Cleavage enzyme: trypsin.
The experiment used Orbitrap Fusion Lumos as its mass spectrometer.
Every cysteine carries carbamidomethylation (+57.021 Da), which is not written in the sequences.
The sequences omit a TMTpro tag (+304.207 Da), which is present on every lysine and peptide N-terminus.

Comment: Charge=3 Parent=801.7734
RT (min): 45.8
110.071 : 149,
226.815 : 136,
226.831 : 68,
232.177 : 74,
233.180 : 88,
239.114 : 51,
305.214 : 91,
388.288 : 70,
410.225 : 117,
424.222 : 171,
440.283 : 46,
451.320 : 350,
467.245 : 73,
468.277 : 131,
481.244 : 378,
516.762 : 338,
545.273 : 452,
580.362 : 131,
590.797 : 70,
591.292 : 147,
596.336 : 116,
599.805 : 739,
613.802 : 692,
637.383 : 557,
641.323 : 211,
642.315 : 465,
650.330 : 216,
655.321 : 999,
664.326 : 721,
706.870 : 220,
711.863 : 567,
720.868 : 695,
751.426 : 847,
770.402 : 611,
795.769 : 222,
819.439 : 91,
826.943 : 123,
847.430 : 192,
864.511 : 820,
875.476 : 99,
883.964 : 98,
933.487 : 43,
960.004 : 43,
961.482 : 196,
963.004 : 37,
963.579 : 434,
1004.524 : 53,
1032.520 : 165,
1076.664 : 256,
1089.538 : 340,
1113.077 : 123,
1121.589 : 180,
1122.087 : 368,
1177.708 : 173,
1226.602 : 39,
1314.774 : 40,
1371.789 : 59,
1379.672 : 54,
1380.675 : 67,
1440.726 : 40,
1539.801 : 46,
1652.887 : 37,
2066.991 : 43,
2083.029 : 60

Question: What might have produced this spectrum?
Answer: YQGGHNAGHTLVINGEK
Confidence: confident

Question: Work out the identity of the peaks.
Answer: b10-H2O²⁺ (655.321) | y4 (751.426) | y5 (864.511) | b10²⁺ (664.326) | b11²⁺ (720.868) | b9²⁺ (613.802) | b12²⁺ (770.402) | b11-H2O²⁺ (711.863) | y3 (637.383) | b8²⁺ (545.273) | y6 (963.579) | b6²⁺ (481.244) | y1 (451.320) | b8 (1089.538) | b7²⁺ (516.762) | y7 (1076.664) | precursor-H2O³⁺ (795.769) | b6 (961.482) | b5 (847.430) | y8 (1177.708) | b5²⁺ (424.222) | b7 (1032.520) | imm H (110.071) | y2 (580.362) | b1 (468.277) | b13²⁺ (826.943) | b2 (596.336) | b14²⁺ (883.964) | tag ion (305.214) | a5 (819.439) | y10 (1371.789) | a7 (1004.524) | internal HT (239.114) | b12 (1539.801) | a1 (440.283) | a6 (933.487) | y16-NH3²⁺ (960.004) | b11 (1440.726) | y9 (1314.774) | b9 (1226.602) | b13 (1652.887)

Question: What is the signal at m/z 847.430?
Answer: The peak at m/z 847.430 is b5: the first 5 residues (YQGGH), charge 1+.

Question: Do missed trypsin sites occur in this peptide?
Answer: There are none.

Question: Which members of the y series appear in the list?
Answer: y1, y2, y3, y4, y5, y6, y7, y8, y9 and y10.